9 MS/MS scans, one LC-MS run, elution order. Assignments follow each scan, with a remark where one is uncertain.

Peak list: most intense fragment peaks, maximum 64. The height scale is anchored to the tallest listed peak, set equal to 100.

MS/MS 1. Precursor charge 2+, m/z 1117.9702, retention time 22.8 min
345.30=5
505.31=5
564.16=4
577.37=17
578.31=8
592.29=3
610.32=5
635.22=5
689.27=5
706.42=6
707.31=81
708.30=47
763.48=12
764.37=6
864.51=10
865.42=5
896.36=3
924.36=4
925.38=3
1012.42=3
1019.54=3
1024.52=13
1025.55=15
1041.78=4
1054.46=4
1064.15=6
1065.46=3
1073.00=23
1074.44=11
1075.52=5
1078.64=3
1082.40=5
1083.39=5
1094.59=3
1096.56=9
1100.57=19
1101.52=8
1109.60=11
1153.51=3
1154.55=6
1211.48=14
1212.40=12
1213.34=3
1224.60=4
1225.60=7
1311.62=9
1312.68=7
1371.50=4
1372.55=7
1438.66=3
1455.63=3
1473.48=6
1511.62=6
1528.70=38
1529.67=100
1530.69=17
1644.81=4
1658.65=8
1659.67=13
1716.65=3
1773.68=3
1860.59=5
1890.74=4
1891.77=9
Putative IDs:
  [TMT6plex]-DC[Carbamidomethyl]SN[Deamidated]GC[Carbamidomethyl]SAEC[Carbamidomethyl]TGEGGSK[TMT6plex] | very strong, 99%
Calculated monoisotopic mass: 2233.9291 Da; Mass error: -1.5 ppm; Neutral mass: 2233.926 Da; Stretches of unproven order: G14-K17
Fragment matches:
b1	345.30
b2	505.31
a3	564.16
y4	577.37
y4 isotope	578.31
b3	592.29
b4-H2O	689.27
y5	706.42
b4	707.31
b4 isotope	708.30
y6	763.48
b5	764.37
y7	864.51
y7 isotope	865.42
a6	896.36
b6	924.36
y8	1024.52
a8	1054.46
b8-NH3	1065.46
b8	1082.40
y9	1153.51
b9	1211.48
b9 isotope	1212.40
y10	1224.60
y11	1311.62
y11 isotope	1312.68
b10	1371.50
b11-NH3	1455.63
y13	1528.70
b12	1529.67
b12 isotope	1530.69
b13	1658.65
y16	1890.74

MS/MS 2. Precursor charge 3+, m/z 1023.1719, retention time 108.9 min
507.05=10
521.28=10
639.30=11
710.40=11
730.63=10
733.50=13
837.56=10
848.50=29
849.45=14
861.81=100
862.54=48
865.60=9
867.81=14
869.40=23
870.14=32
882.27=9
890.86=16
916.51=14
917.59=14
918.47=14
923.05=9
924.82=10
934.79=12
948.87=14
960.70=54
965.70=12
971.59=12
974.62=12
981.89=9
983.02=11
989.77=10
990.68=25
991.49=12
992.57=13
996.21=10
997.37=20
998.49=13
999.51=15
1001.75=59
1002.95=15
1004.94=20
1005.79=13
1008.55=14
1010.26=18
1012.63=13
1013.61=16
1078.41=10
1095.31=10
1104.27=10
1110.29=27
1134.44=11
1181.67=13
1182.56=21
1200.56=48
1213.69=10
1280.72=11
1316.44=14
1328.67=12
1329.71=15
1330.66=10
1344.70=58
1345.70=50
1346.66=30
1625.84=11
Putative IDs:
  [TMT6plex]-YQVLDGEM[Oxidation]YPPSVEEAPVLMHYPR with an M+2 precursor | weak, 45%
Neutral mass: 3066.494 Da (M+2 peak)
Fragment matches:
y8(2+)	507.05
b2	521.28
b4	733.50
b5	848.50
b5 isotope	849.45
y15(2+)	861.81
b13(2+)	862.54
b14-H2O(2+)	918.47
b15-H2O(2+)	983.02
y8	1012.63
b8	1181.67
b19(2+)	1182.56
b21(2+)	1316.44
b9	1344.70
b9 isotope	1345.70
b12	1625.84

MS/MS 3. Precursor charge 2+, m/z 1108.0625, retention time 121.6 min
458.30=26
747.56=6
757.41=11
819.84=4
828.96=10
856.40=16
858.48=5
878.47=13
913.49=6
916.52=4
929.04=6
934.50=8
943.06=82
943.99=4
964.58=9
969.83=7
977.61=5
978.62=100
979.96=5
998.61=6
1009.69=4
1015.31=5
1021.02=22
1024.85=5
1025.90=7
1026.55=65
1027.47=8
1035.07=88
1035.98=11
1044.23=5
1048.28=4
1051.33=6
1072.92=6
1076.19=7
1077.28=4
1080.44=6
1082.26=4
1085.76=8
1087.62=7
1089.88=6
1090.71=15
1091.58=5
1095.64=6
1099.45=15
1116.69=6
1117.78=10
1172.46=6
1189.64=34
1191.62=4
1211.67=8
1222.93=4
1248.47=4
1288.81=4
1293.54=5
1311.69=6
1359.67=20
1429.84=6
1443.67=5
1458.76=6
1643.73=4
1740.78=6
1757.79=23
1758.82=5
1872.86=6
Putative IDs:
  [TMT6plex]-LDNGQVGLYPANYVEAIQ with a sodium ion in place of a proton (+21.982 Da) (unlocalised) | strong, 90%
Neutral mass: 2214.110 Da
Fragment matches:
b2	458.30
b5	757.41
b6	856.40
y7	858.48
b7	913.49
a8	998.61
b8-NH3	1009.69
b8 or y9	1026.55
y10-NH3	1172.46
y10 or b9	1189.64
y12	1359.67
y13	1458.76
y15	1643.73
y16-NH3	1740.78
y16	1757.79
y16 isotope	1758.82
y17	1872.86

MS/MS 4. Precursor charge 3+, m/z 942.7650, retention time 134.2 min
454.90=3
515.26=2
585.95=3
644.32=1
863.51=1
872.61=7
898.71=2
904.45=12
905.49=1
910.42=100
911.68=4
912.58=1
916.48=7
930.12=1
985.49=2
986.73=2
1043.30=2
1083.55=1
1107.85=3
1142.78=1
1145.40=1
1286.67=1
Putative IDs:
  [TMT6plex]-SES[Phospho]ELIDELSEDFDRSEC[Carbamidomethyl]K[TMT6plex] | weak, 50%
  [TMT6plex]-S[Phospho]ESELIDELSEDFDRSEC[Carbamidomethyl]K[TMT6plex] | very weak, 35%
The site of the modification is ambiguous.
Neutral mass: 2825.273 Da
Fragment matches (best match):
y5(2+)	454.90
b3-H3PO4	515.26
y7(2+)	585.95
b4-H3PO4	644.32
y12(2+)	872.61
precursor-H3PO4(3+)	910.42
b7-H3PO4	985.49
y16(2+)	1107.85

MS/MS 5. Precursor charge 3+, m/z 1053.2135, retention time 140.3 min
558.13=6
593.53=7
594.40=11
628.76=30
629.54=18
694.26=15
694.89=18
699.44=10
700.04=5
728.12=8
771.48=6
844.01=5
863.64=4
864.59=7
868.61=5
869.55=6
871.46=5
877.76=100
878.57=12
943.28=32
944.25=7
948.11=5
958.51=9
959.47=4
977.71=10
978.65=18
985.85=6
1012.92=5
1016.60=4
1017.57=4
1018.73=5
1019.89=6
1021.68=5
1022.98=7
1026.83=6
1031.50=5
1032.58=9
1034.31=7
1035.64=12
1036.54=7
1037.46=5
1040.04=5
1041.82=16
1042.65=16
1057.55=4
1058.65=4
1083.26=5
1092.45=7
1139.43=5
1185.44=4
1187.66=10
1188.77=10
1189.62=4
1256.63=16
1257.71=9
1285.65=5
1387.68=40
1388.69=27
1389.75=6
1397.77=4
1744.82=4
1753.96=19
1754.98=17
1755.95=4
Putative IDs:
  [TMT6plex]-AADDGEGIVGAAM[Oxidation]PDSGPLPLLQDMNK[TMT6plex] with an M+1 precursor | strong, 85%
Calculated monoisotopic mass: 3155.5884 Da; Neutral mass: 3156.619 Da (M+1 peak); Stretches of unproven order: A1-I8, G10-A12, P14-D15, P18-L19, P20-L22, Q23-K27
Fragment matches:
y8(2+)	594.40
y10(2+)	699.44
y11(2+)	728.12
y12(2+)	771.48
y5	864.59
y14-H2O(2+)	868.61
b17-H2O(2+)	871.46
y14(2+)	877.76
b8	958.51
y16-H2O(2+) or y6	977.71
b9	1057.55
y8	1187.66
y8 isotope	1188.77
b12	1256.63
b12 isotope	1257.71
y10	1397.77
y14	1753.96
y14 isotope	1754.98

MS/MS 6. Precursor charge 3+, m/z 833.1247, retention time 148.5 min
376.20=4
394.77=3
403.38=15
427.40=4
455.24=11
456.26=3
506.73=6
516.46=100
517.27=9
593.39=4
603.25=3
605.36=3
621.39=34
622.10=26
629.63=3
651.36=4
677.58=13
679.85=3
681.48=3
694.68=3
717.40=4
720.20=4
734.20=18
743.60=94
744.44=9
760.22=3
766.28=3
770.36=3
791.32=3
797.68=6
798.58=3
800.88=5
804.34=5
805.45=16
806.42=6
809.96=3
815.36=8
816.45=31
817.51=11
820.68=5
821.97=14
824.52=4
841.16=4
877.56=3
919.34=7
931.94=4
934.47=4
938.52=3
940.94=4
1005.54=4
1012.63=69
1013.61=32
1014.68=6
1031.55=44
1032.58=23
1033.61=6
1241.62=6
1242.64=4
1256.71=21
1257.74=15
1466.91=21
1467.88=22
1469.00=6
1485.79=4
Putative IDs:
  [TMT6plex]-GILM[Oxidation]GVPVPFPIPEPDGC[Carbamidomethyl]K[TMT6plex] | very strong, 99%
Calculated monoisotopic mass: 2496.3526 Da; Mass error: -0.1 ppm; Neutral mass: 2496.352 Da; Stretches of unproven order: G1-G5, P7-V8, P9-F10, P15-D16, G17-C18
Fragment matches:
y1	376.20
y5(2+)	403.38
y7(2+)	516.46
y3	593.39
y9(2+)	621.39
b11(2+)	677.58
b5	717.40
b12(2+)	734.20
y11(2+)	743.60
y5	805.45
y5 isotope	806.42
b6	816.45
b6 isotope	817.51
y6	934.47
b8	1012.63
b8 isotope	1013.61
y7	1031.55
y7 isotope	1032.58
y9	1241.62
y9 isotope	1242.64
b10	1256.71
b10 isotope	1257.74
b12	1466.91
y11-H2O	1467.88
y11-H2O isotope	1469.00
y11	1485.79

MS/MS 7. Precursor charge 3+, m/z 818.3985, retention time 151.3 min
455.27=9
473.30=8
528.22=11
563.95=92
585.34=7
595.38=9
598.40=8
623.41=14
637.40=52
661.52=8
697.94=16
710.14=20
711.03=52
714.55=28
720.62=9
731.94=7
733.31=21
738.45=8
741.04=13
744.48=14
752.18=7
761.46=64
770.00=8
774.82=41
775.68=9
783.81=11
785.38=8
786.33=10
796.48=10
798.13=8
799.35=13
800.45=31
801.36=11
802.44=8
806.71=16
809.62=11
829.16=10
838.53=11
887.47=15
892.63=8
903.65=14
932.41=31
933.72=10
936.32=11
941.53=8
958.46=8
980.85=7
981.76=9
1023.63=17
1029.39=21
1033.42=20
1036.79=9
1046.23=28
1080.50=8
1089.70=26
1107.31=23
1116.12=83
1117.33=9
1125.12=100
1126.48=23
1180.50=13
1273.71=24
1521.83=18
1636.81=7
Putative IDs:
  [TMT6plex]-ELELVQNAFFTDPNDQSAW | strong, 90%
Calculated monoisotopic mass: 2452.1750 Da; Mass error: -0.5 ppm; Neutral mass: 2452.174 Da; Stretches of unproven order: E1-L4, V5-Q6, N7-A8, P13-Q16
Fragment matches:
y4-H2O	473.30
b8(2+)	563.95
b9(2+)	637.40
b10(2+)	711.03
b4	714.55
b11(2+)	761.46
y7-H2O	799.35
y8	932.41
b6	941.53
y9	1033.42
b16(2+)	1046.23
b17-H2O(2+)	1080.50
b17(2+)	1089.70
b18-H2O(2+)	1116.12
b18(2+)	1125.12
y10	1180.50
b9	1273.71
b11	1521.83
b12	1636.81

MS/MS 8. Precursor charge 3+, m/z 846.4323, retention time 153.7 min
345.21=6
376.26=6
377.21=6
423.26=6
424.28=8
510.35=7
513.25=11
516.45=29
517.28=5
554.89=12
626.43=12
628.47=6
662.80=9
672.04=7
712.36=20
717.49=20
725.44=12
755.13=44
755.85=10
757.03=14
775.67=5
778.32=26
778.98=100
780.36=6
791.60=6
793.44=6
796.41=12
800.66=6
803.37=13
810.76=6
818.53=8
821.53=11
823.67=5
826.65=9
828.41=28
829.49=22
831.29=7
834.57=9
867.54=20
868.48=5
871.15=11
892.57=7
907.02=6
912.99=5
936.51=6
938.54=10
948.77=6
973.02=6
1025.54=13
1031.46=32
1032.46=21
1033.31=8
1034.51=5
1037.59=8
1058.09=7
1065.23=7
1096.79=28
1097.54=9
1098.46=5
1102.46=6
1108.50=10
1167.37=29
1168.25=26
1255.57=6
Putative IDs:
  [TMT6plex]-N[Deamidated]FESLSEAFSVASAAAVLSHNR | strong, 95%
Calculated monoisotopic mass: 2536.2761 Da; Mass error: -0.4 ppm; Neutral mass: 2536.275 Da; Stretches of unproven order: F2-L5, S6-E7, S10-A12, S19-R22
Fragment matches:
b1	345.21
y4	513.25
y5	626.43
b11-H2O(2+)	712.36
y6	725.44
b12(2+)	757.03
b13-H2O(2+)	791.60
y7	796.41
b13(2+)	800.66
b5-H2O	803.37
b5	821.53
y8	867.54
y8 isotope	868.48
y9	938.54
y10	1025.54
b7	1037.59
y11 or y21(2+)	1096.79
b8	1108.50
b9	1255.57

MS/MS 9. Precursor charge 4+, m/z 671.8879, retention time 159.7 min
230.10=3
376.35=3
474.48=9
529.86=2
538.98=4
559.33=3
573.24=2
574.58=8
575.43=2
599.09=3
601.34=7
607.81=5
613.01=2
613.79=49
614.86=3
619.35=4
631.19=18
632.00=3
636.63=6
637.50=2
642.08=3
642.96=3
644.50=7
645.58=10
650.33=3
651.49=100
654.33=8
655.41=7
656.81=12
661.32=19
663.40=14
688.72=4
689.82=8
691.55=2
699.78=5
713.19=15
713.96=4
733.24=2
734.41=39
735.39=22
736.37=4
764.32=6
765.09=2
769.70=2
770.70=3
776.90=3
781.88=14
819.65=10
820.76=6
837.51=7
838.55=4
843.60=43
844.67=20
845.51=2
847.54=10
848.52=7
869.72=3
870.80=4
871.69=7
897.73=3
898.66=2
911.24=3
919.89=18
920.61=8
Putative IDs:
  [TMT6plex]-IFEDIPTLEDLAETLK[TMT6plex]K[TMT6plex] plus a sodium ion in place of a proton (+21.982 Da), site not determined | strong, 90%
Neutral mass: 2683.522 Da
Fragment matches:
y1	376.35
y4(2+)	474.48
b3-H2O	601.34
y12(3+)	613.79
b3	619.35
y7(2+)	631.19
y13(3+)	651.49
b10(2+)	713.19
b4	734.41
b4 isotope	735.39
y16(3+)	781.88
b5	847.54
b5 isotope	848.52
b14(2+) or y12(2+)	919.89

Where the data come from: The sample was sourced from Homo sapiens. enzyme=trypsin. Tandem mass spectra were obtained on Orbitrap Fusion Lumos by means of CID fragmentation. Expect fragment mass errors of up to 0.5 m/z.